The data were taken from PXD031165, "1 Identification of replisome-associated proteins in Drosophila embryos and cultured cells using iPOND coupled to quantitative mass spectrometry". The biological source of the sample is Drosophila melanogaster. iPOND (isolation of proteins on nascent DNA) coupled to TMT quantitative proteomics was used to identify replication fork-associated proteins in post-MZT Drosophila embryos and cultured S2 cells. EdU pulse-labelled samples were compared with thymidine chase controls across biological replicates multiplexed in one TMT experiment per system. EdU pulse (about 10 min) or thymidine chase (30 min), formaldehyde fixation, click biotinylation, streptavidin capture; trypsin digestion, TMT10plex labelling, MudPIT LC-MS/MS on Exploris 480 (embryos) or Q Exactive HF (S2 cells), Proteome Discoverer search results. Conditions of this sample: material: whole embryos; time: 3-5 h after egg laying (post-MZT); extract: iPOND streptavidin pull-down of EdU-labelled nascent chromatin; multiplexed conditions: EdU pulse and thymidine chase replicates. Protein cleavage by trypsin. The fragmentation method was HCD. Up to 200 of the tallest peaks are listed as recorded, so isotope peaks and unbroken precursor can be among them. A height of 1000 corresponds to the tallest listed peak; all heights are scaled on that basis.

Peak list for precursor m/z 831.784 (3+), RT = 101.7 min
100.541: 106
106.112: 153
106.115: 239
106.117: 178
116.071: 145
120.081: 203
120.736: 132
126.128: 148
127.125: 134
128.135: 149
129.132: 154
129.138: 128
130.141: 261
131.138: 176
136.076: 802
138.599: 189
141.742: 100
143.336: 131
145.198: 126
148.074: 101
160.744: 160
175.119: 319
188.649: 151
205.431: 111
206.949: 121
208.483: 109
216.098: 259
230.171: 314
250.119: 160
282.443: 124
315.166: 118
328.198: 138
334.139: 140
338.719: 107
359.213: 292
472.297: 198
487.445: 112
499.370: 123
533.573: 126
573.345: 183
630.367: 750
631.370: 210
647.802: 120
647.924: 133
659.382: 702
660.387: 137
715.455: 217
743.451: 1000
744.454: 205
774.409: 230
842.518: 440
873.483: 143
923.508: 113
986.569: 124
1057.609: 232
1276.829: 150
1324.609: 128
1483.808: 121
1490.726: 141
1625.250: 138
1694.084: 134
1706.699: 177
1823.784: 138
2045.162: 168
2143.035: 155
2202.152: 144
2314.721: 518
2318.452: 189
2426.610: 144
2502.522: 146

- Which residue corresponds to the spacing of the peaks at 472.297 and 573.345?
  The two peaks differ by 101.048; this matches threonine (T), residue mass 101.048.

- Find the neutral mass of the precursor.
  2492.330 Da, obtained as 3 × (m/z − 1.00728).

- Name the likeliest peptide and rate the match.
  [TMT6plex]-EITGLVTNYAESLVDGSGILGR 99%

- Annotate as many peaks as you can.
  - tag reporter, 126.128
- tag reporter, 127.125
- tag reporter, 128.135
- tag reporter, 129.132
- tag reporter, 129.138
- tag reporter, 130.141
- tag reporter, 131.138
- imm Y, 136.076
- y1, 175.119
- int. TN, 216.098
- whole tag, 230.171
- int. VTN, 315.166
- y3-NH3, 328.198
- b1, 359.213
- b2, 472.297
- b3, 573.345
- b4, 630.367
- b4 13C, 631.370
- y7, 659.382
- y7 13C, 660.387
- a5, 715.455
- b5, 743.451
- b5 13C, 744.454
- y8, 774.409
- b6, 842.518
- y9, 873.483
- y10, 986.569
- b8, 1057.609

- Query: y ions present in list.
  y1, y7, y8, y9 and y10.

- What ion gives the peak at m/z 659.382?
  The m/z 659.382 peak is y7, meaning the last 7 residues (GSGILGR), charge 1+.

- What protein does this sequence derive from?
  Nuclear pore complex protein Nup205 (Nup205, Q8IQV9), residues 182 to 203.

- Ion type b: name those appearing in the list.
  b1, b2, b3, b4, b5, b6 and b8.